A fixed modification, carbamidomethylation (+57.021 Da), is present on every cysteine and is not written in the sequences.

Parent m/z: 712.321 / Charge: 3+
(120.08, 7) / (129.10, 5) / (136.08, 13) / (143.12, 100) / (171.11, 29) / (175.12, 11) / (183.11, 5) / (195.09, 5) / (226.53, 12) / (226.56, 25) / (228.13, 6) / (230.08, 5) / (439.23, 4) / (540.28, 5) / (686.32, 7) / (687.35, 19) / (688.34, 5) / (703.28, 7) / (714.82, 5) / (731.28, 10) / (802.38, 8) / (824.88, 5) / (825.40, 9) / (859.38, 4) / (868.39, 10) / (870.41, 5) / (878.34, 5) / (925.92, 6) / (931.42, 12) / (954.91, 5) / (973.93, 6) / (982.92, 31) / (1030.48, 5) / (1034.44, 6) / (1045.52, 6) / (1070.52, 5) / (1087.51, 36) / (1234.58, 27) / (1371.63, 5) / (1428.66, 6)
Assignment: GLGGDSGYGHFGVEDFTYTR (secure, 99%)
PTMs: none
Source protein: Aldehyde dehydrogenase domain-containing protein (FOMPIDRAFT_1131822, S8DT42)
Residues: 459-478
Precursor neutral mass: 2133.941 Da
Stretches of unproven order: G1-L2, G4-D5, G7-Y8, Y18-T19
Marked peaks: 143.12 (a2) | 1087.51 (y9) | 982.92 (y18²⁺) | 171.11 (b2) | 1234.58 (y10) | 687.35 (y5) | 136.08 (Imm-Y) | 931.42 (y7) | 175.12 (y1) | 868.39 (y15²⁺) | 802.38 (y6) | 686.32 (y11²⁺) | 120.08 (Imm-F) | 228.13 (b3) | 1428.66 (y12) | 973.93 (y18-H2O²⁺) | 230.08 (int. GGD) | 1030.48 (y8) | 540.28 (y4) | 195.09 (int. GH) | 1371.63 (y11) | 824.88 (y14²⁺) | 714.82 (y12²⁺) | 859.38 (y15-H2O²⁺) | 439.23 (y3)

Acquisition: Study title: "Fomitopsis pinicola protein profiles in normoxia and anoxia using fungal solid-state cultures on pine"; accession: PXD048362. The sample was taken from Fomitopsis pinicola. Proteins were proteolysed with trypsin. The peptides were measured on Orbitrap Exploris 480.